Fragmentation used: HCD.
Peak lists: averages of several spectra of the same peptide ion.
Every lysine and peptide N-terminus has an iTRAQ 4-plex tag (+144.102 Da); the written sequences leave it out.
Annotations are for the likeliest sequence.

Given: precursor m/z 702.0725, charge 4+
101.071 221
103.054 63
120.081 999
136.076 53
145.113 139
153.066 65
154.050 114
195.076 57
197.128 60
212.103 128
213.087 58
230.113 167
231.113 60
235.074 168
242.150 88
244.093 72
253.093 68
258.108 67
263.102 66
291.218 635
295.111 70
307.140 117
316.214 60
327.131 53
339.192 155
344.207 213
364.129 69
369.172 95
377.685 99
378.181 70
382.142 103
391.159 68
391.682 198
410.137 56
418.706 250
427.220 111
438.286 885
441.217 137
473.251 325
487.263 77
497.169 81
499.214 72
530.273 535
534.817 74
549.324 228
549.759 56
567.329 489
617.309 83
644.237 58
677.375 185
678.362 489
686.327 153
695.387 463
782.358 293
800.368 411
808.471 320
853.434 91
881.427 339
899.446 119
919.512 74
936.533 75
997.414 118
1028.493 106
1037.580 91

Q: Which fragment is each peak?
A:
* 291.218 = y1
* 438.286 = y2
* 567.329 = y3
* 695.387 = y4
* 808.471 = y5
* 936.533 = y6
* 1037.580 = y7
* 344.207 = b3
* 473.251 = b4
* 530.273 = b5
* 617.309 = b6
* 997.414 = b9
* 549.324 = y3-H2O
* 677.375 = y4-H2O
* 678.362 = y4-NH3
* 339.192 = y4-H2O++
* 919.512 = y6-NH3
* 686.327 = b7-H3PO4
* 800.368 = b8-H3PO4
* 899.446 = b9-H3PO4
* 316.214 = a3
* 212.103 = internal-QT-H2O
* 230.113 = internal-QT
* 235.074 = internal-SM[Oxidation]
* 242.150 = internal-QI
* 244.093 = internal-DQ
* 258.108 = internal-QE
* 263.102 = internal-FD
* 295.111 = internal-M[Oxidation]F
* 364.129 = internal-FSM[Oxidation]-H2O
* 382.142 = internal-FSM[Oxidation]
* 391.159 = internal-FDQ
* 410.137 = internal-M[Oxidation]FD
* 497.169 = internal-SM[Oxidation]FD
* 101.071 = imm(Q)
* 120.081 = imm(F)
* 145.113 = intact tag
* 231.113 = internal-QT 13C

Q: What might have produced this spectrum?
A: AGAEGSS[Phospho]NVFSM[Oxidation]FDQTQIQEFK [0.90]; AGAEGS[Phospho]SNVFSM[Oxidation]FDQTQIQEFK [0.10]

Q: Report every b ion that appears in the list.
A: b3, b4, b5, b6 and b9.